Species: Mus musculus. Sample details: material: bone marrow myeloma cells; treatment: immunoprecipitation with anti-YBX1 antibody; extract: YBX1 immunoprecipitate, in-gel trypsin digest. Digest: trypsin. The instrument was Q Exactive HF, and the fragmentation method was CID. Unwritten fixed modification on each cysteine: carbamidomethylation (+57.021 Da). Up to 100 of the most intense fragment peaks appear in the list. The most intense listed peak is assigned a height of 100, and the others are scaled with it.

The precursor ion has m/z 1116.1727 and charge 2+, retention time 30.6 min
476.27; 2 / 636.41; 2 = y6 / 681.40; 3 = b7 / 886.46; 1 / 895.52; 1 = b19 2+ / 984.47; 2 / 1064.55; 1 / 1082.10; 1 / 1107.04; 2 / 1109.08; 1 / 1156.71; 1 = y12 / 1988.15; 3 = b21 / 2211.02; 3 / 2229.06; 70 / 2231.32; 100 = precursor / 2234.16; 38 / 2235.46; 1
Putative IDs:
1) LKAEPAAPPVTPAAPALPPVVPK 0.60
Observed mass: 2230.331 Da